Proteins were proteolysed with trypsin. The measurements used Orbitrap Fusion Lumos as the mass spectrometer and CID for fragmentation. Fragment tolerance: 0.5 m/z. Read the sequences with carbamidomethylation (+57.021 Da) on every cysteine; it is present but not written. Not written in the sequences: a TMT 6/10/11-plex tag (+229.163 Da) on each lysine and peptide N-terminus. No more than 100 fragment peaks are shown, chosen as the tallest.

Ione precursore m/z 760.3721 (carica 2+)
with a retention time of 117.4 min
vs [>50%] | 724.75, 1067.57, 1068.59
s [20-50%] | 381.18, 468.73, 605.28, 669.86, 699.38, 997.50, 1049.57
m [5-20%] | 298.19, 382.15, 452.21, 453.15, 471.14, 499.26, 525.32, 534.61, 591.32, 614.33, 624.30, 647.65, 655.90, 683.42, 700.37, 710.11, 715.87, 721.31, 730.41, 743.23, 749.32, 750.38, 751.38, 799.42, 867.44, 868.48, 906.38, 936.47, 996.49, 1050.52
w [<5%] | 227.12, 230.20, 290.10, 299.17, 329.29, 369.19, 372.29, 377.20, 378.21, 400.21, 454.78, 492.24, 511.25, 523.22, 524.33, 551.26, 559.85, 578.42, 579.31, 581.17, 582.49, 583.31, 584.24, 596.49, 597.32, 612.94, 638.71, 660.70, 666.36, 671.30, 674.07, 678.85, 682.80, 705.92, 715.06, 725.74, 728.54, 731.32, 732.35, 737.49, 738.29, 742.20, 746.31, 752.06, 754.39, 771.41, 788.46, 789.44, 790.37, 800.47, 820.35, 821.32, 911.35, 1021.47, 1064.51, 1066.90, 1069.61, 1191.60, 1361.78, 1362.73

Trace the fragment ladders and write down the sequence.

The 2+ precursor at m/z 760.3721 corresponds to a neutral mass of 1518.730 Da.

Reading the y ions from the C-terminus, with water plus a proton (19.018) as the start:
y(n) 471.14: +452.12 = residues not identified by this step
y(n) 721.31: +250.17 = a gap that fits H + L/I, or S + Y (order open)
y(n) 906.38: +185.07 = a gap that fits A + N, or G + Q (order open)
y(n) 1021.47: +115.09 = D
Gap from the last y ion to MH+: 498.27 = a gap that fits L/I + R, after taking off the terminal +229.16 (order open)

The b-ion series, read from the N-terminus, with a start of 1.007 (one proton):
b1 329.29: +328.28 = V with the terminal +229.16
b2 400.21: +70.92 = A
b3 499.26: +99.05 = V
b4 614.33: +115.07 = D
b5 671.30: +56.97 = G
b6 799.42: +128.12 = Q
b7 936.47: +137.05 = H
b8 1049.57: +113.10 = L/I
Delta mass, final b ion to full peptide (MH+ minus water): 452.16 = residues not identified by this step

Combined: VAVDGQHL<452.12>. These steps give only the mass of each gap. L stands for leucine or isoleucine, which have the same mass.

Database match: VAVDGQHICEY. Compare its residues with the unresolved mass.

452.12 = C[Carbamidomethyl]EY (calculated 452.137)
Its calculated mass is 1518.734 Da, and the precursor gives 1518.730.

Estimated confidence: 99%
Assignments: 669.86 = b10++ | 1049.57 = b8 | 468.73 = b7++ | 605.28 = b9++ | 614.33 = b4 | 751.38 = parent-H2O++ | 525.32 = b8++ | 936.47 = b7 | 799.42 = b6 | 906.38 = y7 | 471.14 = y3 | 499.26 = b3 | 721.31 = y5 | 1050.52 = b8 13C | 1021.47 = y8 | 511.25 = y8++ | 372.29 = a2 | 329.29 = b1 | 671.30 = b5 | 800.47 = b6 13C | 400.21 = b2